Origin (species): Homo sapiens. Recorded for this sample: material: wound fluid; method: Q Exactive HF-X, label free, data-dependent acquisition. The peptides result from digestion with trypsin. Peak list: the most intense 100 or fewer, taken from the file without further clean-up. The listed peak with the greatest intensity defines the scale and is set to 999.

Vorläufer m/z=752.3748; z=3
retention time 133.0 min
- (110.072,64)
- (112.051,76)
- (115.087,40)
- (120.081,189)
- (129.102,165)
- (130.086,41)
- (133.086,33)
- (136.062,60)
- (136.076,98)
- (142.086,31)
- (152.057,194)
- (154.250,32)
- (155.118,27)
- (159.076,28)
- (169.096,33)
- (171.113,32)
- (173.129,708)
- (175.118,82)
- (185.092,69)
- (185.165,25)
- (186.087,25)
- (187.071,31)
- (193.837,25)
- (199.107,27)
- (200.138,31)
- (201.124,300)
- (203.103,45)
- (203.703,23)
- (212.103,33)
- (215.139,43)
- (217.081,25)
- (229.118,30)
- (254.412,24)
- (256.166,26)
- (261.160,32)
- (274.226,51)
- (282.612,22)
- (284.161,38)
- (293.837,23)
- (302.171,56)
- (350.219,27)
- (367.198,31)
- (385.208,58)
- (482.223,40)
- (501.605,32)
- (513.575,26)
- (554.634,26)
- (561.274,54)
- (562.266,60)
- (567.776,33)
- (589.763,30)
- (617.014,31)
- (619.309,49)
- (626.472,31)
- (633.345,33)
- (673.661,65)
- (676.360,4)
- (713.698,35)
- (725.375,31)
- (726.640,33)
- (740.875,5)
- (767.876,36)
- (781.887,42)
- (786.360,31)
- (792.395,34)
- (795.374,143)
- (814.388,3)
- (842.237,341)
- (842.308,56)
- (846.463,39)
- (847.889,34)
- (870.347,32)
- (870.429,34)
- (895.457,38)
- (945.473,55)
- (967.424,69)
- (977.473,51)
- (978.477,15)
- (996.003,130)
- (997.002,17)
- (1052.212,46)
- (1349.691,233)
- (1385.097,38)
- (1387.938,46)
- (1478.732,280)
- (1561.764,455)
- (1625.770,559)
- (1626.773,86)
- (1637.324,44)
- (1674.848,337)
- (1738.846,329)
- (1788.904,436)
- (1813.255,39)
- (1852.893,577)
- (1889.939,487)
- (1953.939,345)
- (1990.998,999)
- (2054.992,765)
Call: SLTTNIM[Oxidation]EILRGDFSSANNR, near certain, 99%
Monoisotopic mass: 2254.1012 Da
Error: +0.6 ppm
Matched intensity: 73%
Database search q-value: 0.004
Peptide ends: one end was not made by the enzyme
Stretches of unproven order: S1-L2, T4-N5, G12-D13, F14-S15, S16-A17
Peak annotations:
m/z 1990.998: y18-CH4SO
m/z 2054.992: y18
m/z 173.129: a2
m/z 1852.893: b17
m/z 1625.770: y14
m/z 1889.939: y17-CH4SO
m/z 1561.764: y14-CH4SO
m/z 1788.904: y16-CH4SO
m/z 1953.939: y17
m/z 1674.848: y15-CH4SO
m/z 1738.846: y15
m/z 201.124: b2
m/z 1478.732: y13
m/z 1349.691: y12
m/z 120.081: immonium F
m/z 795.374: y7
m/z 1626.773: y14 isotope
m/z 175.118: y1
m/z 967.424: y9
m/z 185.092: internal TT-H2O
m/z 562.266: y10 2+
m/z 385.208: b4-H2O
m/z 302.171: b3
m/z 945.473: y17-CH4SO 2+
m/z 561.274: y5
m/z 977.473: y17 2+
m/z 203.103: internal TT
m/z 215.139: internal LT
m/z 284.161: b3-H2O
m/z 159.076: internal SA
m/z 186.087: internal AN